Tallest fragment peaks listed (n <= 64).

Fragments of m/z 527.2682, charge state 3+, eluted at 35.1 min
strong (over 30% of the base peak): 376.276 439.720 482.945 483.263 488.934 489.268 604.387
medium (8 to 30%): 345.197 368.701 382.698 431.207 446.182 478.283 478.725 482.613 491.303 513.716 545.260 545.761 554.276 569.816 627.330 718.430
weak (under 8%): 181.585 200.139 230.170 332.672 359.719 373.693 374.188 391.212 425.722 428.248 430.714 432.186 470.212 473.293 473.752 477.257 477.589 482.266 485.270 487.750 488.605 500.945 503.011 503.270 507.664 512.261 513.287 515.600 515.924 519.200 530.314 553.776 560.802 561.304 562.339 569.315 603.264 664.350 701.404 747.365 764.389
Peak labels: 376.276 [y1+]; 491.303 [y2+]; 604.387 [y3+]; 718.430 [y4+]; 359.719 [y4++]; 428.248 [y5++]; 485.270 [y6++]; 345.197 [b1+]; 473.293 [y2-H2O+]; 701.404 [y4-NH3+]; 569.315 [y8-H3PO4++]; 513.287 [b3-H3PO4+]; 627.330 [b4-H3PO4+]; 764.389 [b5-H3PO4+]; 382.698 [b5-H3PO4++]; 439.720 [b6-H3PO4++]; 553.776 [b8-H3PO4++]; 230.170 [cleaved tag]; 569.816 [y8-H3PO4++ isotope]
Top hit: (tmt)-DVS(ph)NHNLDK(tmt) (99%)
Mods: a TMT 6/10/11-plex tag on the N-terminus, phosphorylation on S3 and a TMT 6/10/11-plex tag on K9
Mass error: +1.2 ppm
Matched intensity: 38%
Source protein: Aspartyl aminopeptidase (M18AAP, Q8I2J3)
Residues: 233-241
Observed mass: 1578.783 Da
Residues whose order the peaks leave open: V2-S3

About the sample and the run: The sample is from Plasmodium falciparum 3D7. Experimental condition: strain: 3D7 DiCre PP7-HA:loxP; material: schizonts (saponin-lysed parasite pellet); medium: RPMI 1640 with Albumax II in human erythrocytes; extract: SMOAC phosphopeptide enrichment, basic reversed-phase fractionation; tmt channels: vehicle (DMSO) vs rapamycin-induced PP7 disruption, 5 each; fraction: fraction 4. The digestion used trypsin. Measured on Orbitrap Eclipse (CID).